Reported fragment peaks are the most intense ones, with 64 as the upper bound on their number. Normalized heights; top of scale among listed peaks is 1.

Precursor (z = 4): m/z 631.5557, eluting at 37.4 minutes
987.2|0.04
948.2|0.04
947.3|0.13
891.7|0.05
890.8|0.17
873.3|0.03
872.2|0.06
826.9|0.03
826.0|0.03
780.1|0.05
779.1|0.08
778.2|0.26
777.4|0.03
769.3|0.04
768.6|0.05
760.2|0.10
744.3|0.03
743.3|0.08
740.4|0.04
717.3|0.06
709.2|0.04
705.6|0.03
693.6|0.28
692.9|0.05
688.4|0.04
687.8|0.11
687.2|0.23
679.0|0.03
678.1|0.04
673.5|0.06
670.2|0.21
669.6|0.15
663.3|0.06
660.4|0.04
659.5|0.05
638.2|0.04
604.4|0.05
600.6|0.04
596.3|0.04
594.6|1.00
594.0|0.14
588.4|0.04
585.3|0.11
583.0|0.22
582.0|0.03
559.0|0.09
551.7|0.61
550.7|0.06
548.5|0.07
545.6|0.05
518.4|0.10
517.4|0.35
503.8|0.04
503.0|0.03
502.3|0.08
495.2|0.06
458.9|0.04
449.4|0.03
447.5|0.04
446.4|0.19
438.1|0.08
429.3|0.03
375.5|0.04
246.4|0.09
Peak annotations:
y2+ 246.4
y4+ 446.4
y5+ 517.4
y15+++ 583.0
b2+ 548.5
b3+ 663.3
b11+++ 551.7
b12++ 890.8
b12+++ 594.6
b15+++ 693.6
b10-H2O++ or b17+++ 760.2
y4+ M+1 447.5
y5+ M+1 518.4
Sequence: [+304.2054]-QDDDQRSSHYDELLAAEAR - firm, 99%
Modifications: an iTRAQ 8-plex tag on the N-terminus
Mass error: -0.1 ppm
Intensity explained: 50%
Backbone bonds with an ion: 8 of 18
Stretches of unproven order: Q1-D2, Q5-D11, A16-E17, A18-R19

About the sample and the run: The specimen is from Rattus rattus. Conditions of this sample: material: INS-1E insulinoma cells; strain: INS-1E. The protein sample was treated with trypsin for digestion. Note that the data were acquired on LTQ Orbitrap Velos with CID fragmentation. Expect fragment mass errors of up to 0.5 m/z.